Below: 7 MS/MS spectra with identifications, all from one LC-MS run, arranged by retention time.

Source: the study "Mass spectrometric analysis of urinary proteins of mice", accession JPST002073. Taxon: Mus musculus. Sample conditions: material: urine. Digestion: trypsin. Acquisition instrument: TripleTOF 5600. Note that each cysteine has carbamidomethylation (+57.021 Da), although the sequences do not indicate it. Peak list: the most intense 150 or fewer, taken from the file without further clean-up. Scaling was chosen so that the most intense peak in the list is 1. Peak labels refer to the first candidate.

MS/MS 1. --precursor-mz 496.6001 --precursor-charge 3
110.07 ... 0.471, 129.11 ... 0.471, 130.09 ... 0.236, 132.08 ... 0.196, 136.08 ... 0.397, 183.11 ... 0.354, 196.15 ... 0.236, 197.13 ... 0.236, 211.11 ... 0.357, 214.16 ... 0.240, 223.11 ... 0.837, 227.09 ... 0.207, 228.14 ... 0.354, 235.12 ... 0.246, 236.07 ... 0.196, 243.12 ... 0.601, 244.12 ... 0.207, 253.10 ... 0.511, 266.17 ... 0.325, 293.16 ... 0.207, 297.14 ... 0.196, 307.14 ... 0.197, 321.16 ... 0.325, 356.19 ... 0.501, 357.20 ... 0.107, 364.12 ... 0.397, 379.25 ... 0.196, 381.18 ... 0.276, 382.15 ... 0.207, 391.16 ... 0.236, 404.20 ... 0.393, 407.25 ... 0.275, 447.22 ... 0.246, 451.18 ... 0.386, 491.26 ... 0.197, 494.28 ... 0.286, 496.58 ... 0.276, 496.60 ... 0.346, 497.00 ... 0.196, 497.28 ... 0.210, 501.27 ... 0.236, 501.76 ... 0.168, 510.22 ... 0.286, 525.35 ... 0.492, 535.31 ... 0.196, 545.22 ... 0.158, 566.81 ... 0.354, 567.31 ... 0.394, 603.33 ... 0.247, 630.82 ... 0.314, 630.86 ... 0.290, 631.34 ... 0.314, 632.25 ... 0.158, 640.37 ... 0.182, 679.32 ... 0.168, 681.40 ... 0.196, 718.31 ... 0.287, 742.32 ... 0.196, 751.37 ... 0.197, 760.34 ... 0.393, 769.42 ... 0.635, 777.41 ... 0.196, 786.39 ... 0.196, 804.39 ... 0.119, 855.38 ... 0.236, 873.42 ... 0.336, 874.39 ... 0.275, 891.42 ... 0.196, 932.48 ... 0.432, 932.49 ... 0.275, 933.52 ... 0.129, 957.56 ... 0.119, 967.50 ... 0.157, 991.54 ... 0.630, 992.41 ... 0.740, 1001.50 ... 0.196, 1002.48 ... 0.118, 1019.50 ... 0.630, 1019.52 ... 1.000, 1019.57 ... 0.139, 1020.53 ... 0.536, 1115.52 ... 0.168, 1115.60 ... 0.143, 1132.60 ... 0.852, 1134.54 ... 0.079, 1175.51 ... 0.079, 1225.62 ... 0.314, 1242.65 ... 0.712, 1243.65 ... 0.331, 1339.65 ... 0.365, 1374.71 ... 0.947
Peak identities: H immonium = 110.07, y1-NH3 = 130.09, Y immonium = 136.08, b2-NH3 = 211.11, b2 = 228.14, b3 = 356.19, HKL internal = 379.25, DHKL internal = 494.28, p+++ = 496.60, y8-H2O++ = 501.27, y8-NH3++ = 501.76, y4 = 525.35, y9++ = 566.81, y9++ iso1 = 567.31, y10++ = 630.82, y5 = 640.37, y6 = 769.42, y7 = 932.48, y8-H2O = 1001.50, y8-NH3 = 1002.48, y8 = 1019.52, y8 iso1 = 1020.53, y9 = 1132.60, y10-H2O = 1242.65, y10-H2O iso1 = 1243.65, y11 = 1374.71
Sequence: LNQISYEDHKLK, 99%
Matched intensity: 38%

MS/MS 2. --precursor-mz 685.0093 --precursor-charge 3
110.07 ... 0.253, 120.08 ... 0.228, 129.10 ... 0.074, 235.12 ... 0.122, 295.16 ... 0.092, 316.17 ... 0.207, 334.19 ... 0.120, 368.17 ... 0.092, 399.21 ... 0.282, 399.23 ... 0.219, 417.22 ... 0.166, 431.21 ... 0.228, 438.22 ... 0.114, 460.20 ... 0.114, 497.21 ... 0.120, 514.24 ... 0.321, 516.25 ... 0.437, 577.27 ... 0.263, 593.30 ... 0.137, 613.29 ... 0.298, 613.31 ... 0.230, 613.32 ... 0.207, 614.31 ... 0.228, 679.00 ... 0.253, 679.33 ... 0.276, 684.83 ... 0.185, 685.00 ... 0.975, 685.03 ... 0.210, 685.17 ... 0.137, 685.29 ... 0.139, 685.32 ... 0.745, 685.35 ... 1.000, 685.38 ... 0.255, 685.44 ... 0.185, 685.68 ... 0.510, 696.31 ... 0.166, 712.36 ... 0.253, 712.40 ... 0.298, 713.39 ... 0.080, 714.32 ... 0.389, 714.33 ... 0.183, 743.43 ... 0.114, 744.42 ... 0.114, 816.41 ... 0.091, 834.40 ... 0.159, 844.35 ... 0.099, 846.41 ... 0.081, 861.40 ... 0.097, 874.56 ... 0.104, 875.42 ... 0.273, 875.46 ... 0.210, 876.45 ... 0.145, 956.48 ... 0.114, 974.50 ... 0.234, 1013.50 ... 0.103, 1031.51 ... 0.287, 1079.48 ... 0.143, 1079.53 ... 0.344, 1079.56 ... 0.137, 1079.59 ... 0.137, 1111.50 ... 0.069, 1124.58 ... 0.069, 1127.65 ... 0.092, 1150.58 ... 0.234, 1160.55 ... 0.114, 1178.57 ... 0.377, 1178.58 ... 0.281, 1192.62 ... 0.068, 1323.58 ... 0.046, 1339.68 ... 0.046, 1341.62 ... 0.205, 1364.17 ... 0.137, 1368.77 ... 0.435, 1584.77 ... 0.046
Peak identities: H immonium = 110.07, F immonium = 120.08, b2 = 235.12, y2-NH3 = 295.16, b3-H2O = 316.17, b3 = 334.19, y3 = 399.21, b7++ = 431.21, y7++ = 438.22, y4-NH3 = 497.21, y4 = 514.24, b9++ = 516.25, PVHQD internal = 577.27, y5 = 613.31, p-H2O+++ = 679.00, p-NH3+++ = 679.33, p+++ = 685.00, b6-H2O = 696.31, y6 = 712.36, b6 = 714.33, b7 = 861.40, y7 = 875.42, b8-H2O = 956.48, b9-H2O = 1013.50, b9 = 1031.51, y9 = 1079.53, a10 = 1150.58, b10-H2O = 1160.55, b10 = 1178.57, y10 = 1192.62, y11 = 1339.68, b11 = 1341.62
Sequence: HPVHQDFLGFYVVDSHR, 99%
Matched intensity: 46% | Source protein: Inter-alpha-trypsin inhibitor heavy chain H3 (Itih3, Q61704) | Protein positions: 784-800

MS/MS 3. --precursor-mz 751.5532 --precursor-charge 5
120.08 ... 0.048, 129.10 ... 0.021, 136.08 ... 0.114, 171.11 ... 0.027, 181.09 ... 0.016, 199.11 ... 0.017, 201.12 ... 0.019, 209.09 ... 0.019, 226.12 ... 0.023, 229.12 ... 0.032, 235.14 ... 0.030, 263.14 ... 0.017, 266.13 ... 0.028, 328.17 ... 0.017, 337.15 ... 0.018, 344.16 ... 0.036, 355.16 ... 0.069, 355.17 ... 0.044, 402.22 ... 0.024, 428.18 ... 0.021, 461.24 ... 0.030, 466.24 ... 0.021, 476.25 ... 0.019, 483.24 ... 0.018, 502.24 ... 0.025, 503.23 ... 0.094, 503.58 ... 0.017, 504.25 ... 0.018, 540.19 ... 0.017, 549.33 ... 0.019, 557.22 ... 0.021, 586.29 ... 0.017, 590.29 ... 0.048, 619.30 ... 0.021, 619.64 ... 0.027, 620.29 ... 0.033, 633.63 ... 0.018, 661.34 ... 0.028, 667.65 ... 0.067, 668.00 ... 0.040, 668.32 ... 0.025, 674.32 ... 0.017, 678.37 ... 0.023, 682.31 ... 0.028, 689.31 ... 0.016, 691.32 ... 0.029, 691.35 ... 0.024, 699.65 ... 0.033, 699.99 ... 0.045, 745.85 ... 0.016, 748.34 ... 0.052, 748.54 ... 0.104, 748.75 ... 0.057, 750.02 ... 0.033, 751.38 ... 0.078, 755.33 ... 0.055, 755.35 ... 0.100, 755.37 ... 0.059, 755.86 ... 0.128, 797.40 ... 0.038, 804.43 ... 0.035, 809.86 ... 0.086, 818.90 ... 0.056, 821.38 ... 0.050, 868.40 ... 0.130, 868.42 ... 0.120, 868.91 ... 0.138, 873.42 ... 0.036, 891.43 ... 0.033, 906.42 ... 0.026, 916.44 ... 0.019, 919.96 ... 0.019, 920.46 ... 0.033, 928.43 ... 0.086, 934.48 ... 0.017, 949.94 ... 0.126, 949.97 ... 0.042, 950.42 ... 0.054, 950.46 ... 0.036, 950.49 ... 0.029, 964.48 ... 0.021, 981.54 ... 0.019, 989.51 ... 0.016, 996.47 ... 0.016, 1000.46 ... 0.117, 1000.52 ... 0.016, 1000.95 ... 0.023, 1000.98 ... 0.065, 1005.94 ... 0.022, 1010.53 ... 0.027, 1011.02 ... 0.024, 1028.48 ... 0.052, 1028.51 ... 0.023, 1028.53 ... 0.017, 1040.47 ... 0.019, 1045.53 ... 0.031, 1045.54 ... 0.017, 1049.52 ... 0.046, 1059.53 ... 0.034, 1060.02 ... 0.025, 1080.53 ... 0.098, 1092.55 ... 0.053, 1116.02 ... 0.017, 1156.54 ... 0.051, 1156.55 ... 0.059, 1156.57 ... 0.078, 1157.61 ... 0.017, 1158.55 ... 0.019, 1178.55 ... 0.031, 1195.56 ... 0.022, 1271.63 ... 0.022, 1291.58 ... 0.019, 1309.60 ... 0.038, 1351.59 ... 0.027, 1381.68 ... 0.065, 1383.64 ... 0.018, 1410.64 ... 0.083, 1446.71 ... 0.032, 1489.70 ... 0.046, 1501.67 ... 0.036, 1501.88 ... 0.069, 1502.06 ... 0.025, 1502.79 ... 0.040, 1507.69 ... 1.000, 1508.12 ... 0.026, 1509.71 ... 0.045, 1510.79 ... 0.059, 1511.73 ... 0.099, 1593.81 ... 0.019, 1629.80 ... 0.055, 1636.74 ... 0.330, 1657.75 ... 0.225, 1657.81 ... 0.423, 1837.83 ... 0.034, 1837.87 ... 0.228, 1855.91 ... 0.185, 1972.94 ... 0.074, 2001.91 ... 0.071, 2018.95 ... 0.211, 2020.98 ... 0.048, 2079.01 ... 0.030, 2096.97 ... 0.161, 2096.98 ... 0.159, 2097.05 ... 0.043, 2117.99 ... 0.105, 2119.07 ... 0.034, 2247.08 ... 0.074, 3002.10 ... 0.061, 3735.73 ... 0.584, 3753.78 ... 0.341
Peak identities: F immonium = 120.08, Y immonium = 136.08, LS internal = 201.12, VE internal = 229.12, PQE-H2O internal = 337.15, PQE internal = 355.16, b3 = 402.22, PTND internal = 428.18, PTYV internal = 461.24, LSHQ internal = 466.24, y7++ = 476.25, y12+++ = 503.23, b13+++ = 504.25, y4 = 549.33, PTNDE internal = 557.22, PTYVE internal = 590.29, b16+++ = 619.30, b16+++ iso1 = 619.64, b5 = 620.29, y15+++ = 633.63, y5-NH3 = 661.34, y5 = 678.37, b6 = 691.32, b12++ = 691.35, y12-NH3++ = 745.85, b13++ = 755.86, b7 = 804.43, y13-H2O++ = 809.86, y6-NH3 = 821.38, y14++ = 868.40, y14++ iso1 = 868.91, b8-H2O = 873.42, b8 = 891.43, b16++ = 928.43, y15++ = 949.94, y16++ = 1000.46, b17-H2O++ = 1000.98, b9 = 1028.48, y17-NH3++ = 1040.47, b18++ = 1059.53, y8 = 1080.53, b10 = 1156.57, y9-NH3 = 1178.55, y9 = 1195.56, y10-H2O = 1291.58, y10 = 1309.60, b12 = 1381.68, y11 = 1410.64, b13-CH4SO = 1446.71, y12-H2O = 1489.70, y12 = 1507.69, y13 = 1636.74, b14 = 1657.81, b16-H2O = 1837.87, b16 = 1855.91, b17-NH3 = 2001.91, b17 = 2018.95, y17 = 2096.97, b18 = 2117.99, b19 = 2247.08
Sequence: KLCM[Oxidation]AALSHQPQEFPTYVEPTNDEICEAFRR, 99%
Matched intensity: 54% | Source protein: Vitamin D-binding protein (Gc, P21614) | Protein positions: 120-150

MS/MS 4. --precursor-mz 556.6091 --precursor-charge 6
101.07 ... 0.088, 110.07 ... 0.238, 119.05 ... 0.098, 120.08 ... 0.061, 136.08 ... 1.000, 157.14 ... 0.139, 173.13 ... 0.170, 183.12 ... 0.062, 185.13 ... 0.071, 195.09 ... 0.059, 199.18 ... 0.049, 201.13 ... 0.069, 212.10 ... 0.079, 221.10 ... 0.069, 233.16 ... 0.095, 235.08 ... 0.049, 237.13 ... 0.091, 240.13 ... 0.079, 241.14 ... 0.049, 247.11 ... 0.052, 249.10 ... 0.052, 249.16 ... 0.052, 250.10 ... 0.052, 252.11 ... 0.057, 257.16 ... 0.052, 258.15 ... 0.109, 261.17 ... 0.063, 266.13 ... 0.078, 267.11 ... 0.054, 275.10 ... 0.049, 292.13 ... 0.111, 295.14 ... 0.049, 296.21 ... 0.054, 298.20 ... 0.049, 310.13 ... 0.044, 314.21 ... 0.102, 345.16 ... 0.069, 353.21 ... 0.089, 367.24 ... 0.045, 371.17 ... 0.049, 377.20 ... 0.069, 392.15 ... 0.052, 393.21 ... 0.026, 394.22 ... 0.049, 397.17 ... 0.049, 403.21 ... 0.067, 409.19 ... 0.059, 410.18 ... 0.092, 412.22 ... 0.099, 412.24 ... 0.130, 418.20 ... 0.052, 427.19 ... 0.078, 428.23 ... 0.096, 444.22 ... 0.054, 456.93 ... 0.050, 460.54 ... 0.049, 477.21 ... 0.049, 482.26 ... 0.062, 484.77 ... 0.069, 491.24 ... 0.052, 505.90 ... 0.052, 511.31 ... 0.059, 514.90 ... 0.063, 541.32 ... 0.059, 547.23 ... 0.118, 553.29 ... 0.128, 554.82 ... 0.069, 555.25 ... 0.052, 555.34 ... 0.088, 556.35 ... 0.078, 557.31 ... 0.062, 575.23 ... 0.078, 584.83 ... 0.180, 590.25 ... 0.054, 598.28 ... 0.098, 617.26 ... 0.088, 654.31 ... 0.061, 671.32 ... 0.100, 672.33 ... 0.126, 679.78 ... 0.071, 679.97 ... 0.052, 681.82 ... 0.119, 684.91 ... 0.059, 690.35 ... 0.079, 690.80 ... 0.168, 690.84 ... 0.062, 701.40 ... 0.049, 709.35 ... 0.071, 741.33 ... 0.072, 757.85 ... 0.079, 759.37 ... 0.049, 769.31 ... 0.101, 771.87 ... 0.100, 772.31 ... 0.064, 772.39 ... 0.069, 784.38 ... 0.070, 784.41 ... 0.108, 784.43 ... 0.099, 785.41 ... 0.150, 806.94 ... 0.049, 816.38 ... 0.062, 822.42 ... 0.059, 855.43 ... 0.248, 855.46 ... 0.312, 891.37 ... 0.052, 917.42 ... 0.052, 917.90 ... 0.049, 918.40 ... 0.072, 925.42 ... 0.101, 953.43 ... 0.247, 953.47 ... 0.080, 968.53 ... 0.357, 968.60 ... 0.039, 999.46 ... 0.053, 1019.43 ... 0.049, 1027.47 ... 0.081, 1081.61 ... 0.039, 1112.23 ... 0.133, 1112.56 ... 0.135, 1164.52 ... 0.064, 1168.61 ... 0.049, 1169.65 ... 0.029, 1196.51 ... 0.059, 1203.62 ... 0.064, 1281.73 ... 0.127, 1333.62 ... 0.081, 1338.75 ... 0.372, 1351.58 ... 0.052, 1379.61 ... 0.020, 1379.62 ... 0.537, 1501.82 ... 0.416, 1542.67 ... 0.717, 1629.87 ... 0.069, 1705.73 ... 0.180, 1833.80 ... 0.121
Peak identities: H immonium = 110.07, Y immonium = 136.08, b2 = 185.13, GH internal = 195.09, PN internal = 212.10, HN internal = 252.11, y2-H2O = 257.16, y2-NH3 = 258.15, HQ internal = 266.13, LSI internal = 314.21, ALC internal = 345.16, b7-H2O++ = 371.17, y3-H2O = 394.22, CVH internal = 397.17, y7++ = 428.23, b13+++ = 460.54, b9++ = 477.21, y8++ = 484.77, b14+++ = 514.90, y9++ = 541.32, y10++ = 584.83, y5-NH3 = 654.31, y5 = 671.32, b7-H2O = 741.33, y6 = 784.41, y14-NH3++ = 806.94, b8 = 816.38, y7 = 855.46, b16++ = 917.42, b9 = 953.43, y8 = 968.53, b18++ = 1027.47, y9 = 1081.61, b11 = 1164.52, y11 = 1281.73, y12 = 1338.75, b13 = 1379.62, y13 = 1501.82, b14 = 1542.67, y14 = 1629.87, b15 = 1705.73, b16 = 1833.80
Sequence: AIGHNHEGHPNTNYYQYGLSILALCVHQK, 99%
Matched intensity: 49% | Source protein: Transcobalamin-2 (Tcn2, O88968) | Protein positions: 141-169

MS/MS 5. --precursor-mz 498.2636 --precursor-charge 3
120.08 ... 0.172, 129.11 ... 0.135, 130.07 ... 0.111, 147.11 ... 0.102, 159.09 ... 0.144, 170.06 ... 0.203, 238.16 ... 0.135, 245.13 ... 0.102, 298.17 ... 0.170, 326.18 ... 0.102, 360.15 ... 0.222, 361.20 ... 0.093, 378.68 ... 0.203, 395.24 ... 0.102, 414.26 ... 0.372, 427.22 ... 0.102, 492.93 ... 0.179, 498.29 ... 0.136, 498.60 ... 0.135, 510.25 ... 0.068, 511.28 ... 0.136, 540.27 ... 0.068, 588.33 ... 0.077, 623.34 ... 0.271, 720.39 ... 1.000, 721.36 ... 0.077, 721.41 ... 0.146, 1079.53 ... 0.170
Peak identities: F immonium = 120.08, y1 = 147.11, W immonium = 159.09, PF internal = 245.13, y4 = 510.25, y9++ = 540.27, y5 = 623.34, y6 = 720.39, y9 = 1079.53
Sequence: WKVPFDPLDTFK, 90%
Matched intensity: 42% | Source protein: Serine protease inhibitor A3N (Serpina3n, Q91WP6) | Protein positions: 215-226

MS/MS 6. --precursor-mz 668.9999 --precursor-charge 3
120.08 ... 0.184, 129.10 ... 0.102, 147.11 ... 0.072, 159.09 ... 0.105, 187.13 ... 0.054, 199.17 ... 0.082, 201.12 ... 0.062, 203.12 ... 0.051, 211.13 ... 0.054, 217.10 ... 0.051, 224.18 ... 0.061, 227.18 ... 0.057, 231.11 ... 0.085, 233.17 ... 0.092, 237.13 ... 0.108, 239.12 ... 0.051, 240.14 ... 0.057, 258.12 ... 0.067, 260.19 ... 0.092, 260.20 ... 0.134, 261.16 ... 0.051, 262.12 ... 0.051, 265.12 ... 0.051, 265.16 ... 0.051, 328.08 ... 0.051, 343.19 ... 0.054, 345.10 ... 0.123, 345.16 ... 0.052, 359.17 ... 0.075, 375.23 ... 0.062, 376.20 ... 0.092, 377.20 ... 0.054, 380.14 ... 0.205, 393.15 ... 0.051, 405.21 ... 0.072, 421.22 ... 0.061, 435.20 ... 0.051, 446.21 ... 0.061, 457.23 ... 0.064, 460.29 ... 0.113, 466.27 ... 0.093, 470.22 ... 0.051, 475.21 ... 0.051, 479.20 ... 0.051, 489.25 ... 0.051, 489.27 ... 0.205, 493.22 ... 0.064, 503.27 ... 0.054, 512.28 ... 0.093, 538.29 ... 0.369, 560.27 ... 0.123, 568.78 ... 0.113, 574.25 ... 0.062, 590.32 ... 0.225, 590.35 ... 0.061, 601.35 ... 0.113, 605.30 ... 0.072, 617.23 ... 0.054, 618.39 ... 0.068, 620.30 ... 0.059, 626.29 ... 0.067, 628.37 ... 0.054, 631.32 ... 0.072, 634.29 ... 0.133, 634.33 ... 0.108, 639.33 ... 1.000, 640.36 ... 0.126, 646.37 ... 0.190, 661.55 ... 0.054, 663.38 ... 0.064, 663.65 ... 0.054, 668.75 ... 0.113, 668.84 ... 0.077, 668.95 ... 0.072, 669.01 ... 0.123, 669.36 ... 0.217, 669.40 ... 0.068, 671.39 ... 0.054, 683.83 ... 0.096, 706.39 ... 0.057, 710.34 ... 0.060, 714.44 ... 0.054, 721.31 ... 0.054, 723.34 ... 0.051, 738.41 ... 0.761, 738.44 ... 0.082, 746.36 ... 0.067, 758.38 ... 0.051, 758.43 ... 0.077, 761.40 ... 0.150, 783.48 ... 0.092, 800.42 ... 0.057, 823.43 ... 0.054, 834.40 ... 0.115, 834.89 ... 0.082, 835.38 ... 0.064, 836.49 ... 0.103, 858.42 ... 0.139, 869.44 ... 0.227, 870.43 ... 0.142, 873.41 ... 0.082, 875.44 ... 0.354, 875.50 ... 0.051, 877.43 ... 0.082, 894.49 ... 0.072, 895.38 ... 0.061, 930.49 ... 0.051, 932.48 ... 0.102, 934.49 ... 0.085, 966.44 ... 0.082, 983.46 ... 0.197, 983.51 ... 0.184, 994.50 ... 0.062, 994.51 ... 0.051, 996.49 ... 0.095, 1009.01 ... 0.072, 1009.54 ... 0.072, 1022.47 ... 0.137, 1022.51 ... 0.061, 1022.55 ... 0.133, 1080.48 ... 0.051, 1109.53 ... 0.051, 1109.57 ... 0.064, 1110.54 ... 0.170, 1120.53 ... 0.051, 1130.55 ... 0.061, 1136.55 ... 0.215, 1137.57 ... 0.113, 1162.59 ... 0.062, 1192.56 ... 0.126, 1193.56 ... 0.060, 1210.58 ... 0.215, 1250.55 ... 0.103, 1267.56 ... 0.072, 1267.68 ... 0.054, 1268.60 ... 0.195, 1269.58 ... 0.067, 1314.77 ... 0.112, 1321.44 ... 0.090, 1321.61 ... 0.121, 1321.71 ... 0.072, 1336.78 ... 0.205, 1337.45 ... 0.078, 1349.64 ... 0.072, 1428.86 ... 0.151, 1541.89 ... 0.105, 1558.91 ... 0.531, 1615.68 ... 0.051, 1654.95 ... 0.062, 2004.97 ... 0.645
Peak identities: F immonium = 120.08, y1 = 147.11, W immonium = 159.09, y2 = 260.20, NMV internal = 345.16, y3 = 375.23, TYD internal = 380.14, NMVT internal = 446.21, b4 = 460.29, y4 = 538.29, b9-NH3++ = 560.27, b9++ = 568.78, b5-H2O = 628.37, b10++ = 634.29, y5 = 639.33, b5 = 646.37, b11++ = 683.83, y6 = 738.41, b6 = 761.40, b7-NH3 = 858.42, y7 = 869.44, b14++ = 873.41, b7 = 875.44, y8-NH3 = 966.44, a8 = 994.51, b8 = 1022.51, y9 = 1130.55, b9 = 1136.55, b10-NH3 = 1250.55, b11-NH3 = 1349.64
Sequence: KLFAWDNFNMVTYDIK, 99%
Matched intensity: 33%

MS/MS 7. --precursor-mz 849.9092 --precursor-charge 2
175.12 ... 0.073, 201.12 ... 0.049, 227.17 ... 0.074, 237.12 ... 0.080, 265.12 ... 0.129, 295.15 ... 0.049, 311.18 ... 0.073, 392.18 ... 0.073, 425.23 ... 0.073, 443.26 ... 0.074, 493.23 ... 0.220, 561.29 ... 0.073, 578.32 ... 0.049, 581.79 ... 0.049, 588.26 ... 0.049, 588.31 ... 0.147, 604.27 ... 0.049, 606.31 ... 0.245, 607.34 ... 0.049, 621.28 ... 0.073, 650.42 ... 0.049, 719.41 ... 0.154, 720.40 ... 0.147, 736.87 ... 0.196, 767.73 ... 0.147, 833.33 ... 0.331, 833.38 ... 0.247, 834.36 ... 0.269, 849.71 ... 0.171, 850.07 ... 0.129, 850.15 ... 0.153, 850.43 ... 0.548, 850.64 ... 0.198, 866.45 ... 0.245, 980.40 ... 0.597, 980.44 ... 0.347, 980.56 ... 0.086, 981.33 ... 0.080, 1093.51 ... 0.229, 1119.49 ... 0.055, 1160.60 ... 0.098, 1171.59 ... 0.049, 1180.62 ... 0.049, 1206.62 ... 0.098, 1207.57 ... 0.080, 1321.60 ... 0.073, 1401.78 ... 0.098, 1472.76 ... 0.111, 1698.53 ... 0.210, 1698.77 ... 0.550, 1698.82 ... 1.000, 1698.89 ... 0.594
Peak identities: y1 = 175.12, a2 = 237.12, b2 = 265.12, YLD internal = 392.18, b4 = 493.23, a5 = 578.32, b5-H2O = 588.31, b5 = 606.31, y5 = 621.28, b6 = 719.41, b7 = 866.45, y8 = 980.44, y9 = 1093.51, y10 = 1206.62, y11 = 1321.60, p = 1698.82
Sequence: TYLDLIFPDCQASR, 99%
Matched intensity: 35% | Source protein: Transcobalamin-2 (Tcn2, O88968) | Protein positions: 303-316